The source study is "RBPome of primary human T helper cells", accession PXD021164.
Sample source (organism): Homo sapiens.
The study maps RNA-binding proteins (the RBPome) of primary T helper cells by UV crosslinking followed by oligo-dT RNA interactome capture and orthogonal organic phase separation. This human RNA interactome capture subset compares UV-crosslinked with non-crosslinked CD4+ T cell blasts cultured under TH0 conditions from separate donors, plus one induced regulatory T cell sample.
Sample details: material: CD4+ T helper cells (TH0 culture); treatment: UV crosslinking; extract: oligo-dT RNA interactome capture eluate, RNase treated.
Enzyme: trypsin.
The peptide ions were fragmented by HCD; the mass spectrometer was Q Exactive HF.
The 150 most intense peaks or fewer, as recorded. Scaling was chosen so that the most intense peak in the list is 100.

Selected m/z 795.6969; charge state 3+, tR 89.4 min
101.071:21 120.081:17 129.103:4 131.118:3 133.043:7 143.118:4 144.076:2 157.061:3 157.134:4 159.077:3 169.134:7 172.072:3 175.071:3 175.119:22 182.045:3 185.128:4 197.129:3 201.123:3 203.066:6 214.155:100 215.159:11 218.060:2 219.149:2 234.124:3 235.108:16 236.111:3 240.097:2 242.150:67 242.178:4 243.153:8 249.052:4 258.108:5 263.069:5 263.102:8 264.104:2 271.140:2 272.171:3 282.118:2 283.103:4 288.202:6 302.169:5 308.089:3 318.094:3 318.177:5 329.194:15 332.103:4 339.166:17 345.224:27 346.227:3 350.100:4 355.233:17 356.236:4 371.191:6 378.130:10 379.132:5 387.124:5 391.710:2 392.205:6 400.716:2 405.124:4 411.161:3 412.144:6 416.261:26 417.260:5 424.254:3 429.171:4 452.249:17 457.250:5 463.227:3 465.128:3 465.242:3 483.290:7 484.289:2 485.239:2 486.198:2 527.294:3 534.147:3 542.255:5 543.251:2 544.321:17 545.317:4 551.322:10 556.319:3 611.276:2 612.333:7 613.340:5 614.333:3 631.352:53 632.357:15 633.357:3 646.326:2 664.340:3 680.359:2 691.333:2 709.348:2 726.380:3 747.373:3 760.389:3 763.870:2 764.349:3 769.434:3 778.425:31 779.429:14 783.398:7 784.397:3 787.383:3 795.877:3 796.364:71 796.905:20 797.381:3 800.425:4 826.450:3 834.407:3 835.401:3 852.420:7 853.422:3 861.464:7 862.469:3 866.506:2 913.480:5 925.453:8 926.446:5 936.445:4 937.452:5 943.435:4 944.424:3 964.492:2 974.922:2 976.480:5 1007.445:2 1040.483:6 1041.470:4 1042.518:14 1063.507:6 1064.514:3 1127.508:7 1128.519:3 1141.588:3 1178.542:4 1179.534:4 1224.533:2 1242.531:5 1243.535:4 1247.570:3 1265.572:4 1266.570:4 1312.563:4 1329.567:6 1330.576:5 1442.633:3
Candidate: (cam)-AILQENGC(cam)LSDSDM(ox)FSQAGLR (leaning, 75%)
Fragment matches:
- a2, 214.155
- b2, 242.150
- y6, 631.352
- y7, 778.425
- y3, 345.224
- y4, 416.261
- y1, 175.119
- a1, 101.071
- y5, 544.321
- immonium F, 120.081
- b3, 355.233
- int(FS), 235.108
- y6 isotope, 632.357
- y7 isotope, 779.429
- a2 isotope, 215.159
- y8, 925.453
- b2 isotope, 243.153
- b5, 612.333
- b4, 483.290
- immonium C(cam), 133.043
- y10, 1127.508
- b7, 783.398
- y12, 1329.567
- int(SD), 203.066
- int(LQE), 371.191
- y2, 288.202
- y9, 1040.483
- y9-64, 976.480
- int(QE), 258.108
- y11, 1242.531
- b5 isotope, 613.340
- y12 isotope, 1330.576
- int(DM(ox)), 263.069
- y11-64, 1178.542
- b8, 943.435
- y12-64, 1265.572
- b3 isotope, 356.236
- y11 isotope, 1243.535
- y12-17, 1312.563
- int(NGC(cam)), 332.103
- int(QENG), 429.171
- int(SDM(ox)), 350.100
- int(SDSD), 405.124
- y12-64 isotope, 1266.570
- y10 isotope, 1128.519
- int(FS) isotope, 236.111
- y5-17, 527.294
- b7 isotope, 784.397
- int(DSD), 318.094
- y3 isotope, 346.227
- y6 2nd isotope, 633.357
- int(SD-28), 175.071
- y8^2+, 463.227
- int(LS), 201.123
- y6-17, 614.333
- y13, 1442.633
- b6, 726.380
- int(DSDM(ox)), 465.128
- int(NG), 172.072
- int(QE-18), 240.097
- b6-17, 709.348
- y11-18, 1224.533
- b4 isotope, 484.289
- int(GC(cam)), 218.060
- int(NG-28), 144.076